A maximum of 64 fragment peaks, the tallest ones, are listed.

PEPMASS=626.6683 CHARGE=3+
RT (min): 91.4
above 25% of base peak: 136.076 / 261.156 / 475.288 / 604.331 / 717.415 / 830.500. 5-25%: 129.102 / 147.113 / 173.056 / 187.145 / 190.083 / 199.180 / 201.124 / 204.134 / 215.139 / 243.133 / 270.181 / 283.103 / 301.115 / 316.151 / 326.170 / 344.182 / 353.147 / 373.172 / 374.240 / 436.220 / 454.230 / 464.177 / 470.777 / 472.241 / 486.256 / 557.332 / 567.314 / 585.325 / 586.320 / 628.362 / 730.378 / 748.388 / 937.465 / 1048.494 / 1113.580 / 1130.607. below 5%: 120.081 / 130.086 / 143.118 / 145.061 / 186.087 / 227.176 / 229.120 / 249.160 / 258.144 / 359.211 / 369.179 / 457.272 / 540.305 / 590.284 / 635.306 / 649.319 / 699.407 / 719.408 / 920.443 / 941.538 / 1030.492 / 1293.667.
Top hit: VGLSDLYN(deam)GQILETIGGK
Confidence in the match: strong, 85%
Other contenders: VGLSDLYNGQ(deam)ILETIGGK (very weak, 5%)
Same sequence; the site is what is uncertain.
Molecular formula: C83H136N20O29
Matched intensity: 87%
Backbone bonds with an ion: 13 of 17
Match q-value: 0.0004
Residues whose order the peaks leave open: V1-L3, S4-D5, N8-G9
Assigned peaks (first sequence): y1 +K = 147.113 | y2 +G = 204.134 | y3 +G = 261.156 | y4 +I = 374.240 | y5 +T = 475.288 | y6 +E = 604.331 | y7 +L = 717.415 | y7++ = 359.211 | y8 +I = 830.500 | y11 +N(deam)GQ = 1130.607 | y12 +Y = 1293.667 | b3 +VGL = 270.181 | b5 +SD = 472.241 | b6 +L = 585.325 | b7 +Y = 748.388 | b9 +N(deam)G = 920.443 | b10 +Q = 1048.494 | y1-NH3 = 130.086 | y6-H2O = 586.320 | y7-H2O = 699.407 | y9-NH3 = 941.538 | y9-H2O++ = 470.777 | y11-NH3 = 1113.580 | b5-H2O = 454.230 | b6-H2O = 567.314 | b7-H2O = 730.378 | b10-H2O = 1030.492 | a2 = 129.102 | a6 = 557.332 | internal-N(deam)G-CO = 145.061 | internal-N(deam)G = 173.056 | internal-GQ = 186.087 | internal-TI-CO = 187.145 | internal-IL-CO = 199.180 | internal-LS = 201.124 | internal-TI = 215.139 | internal-IL = 227.176 | internal-DL = 229.120 | internal-LE = 243.133 | internal-GLS = 258.144 | internal-N(deam)GQ = 301.115 | internal-LSD = 316.151 | internal-LET-H2O = 326.170 | internal-LET = 344.182 | internal-GLSD = 373.172 | internal-YN(deam)GQ = 464.177 | imm Y = 136.076

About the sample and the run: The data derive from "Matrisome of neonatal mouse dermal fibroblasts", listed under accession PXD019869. Derived from Mus musculus. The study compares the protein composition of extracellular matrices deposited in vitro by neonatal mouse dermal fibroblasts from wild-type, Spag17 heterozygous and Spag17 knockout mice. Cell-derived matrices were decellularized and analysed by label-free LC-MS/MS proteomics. Sample conditions: material: extracellular matrix deposited by neonatal dermal fibroblasts; genotype: wild type; extract: decellularized matrix, urea solubilized, deglycosylated, Lys-C/trypsin digest. The digestion used trypsin. Acquisition instrument: LTQ Orbitrap Velos.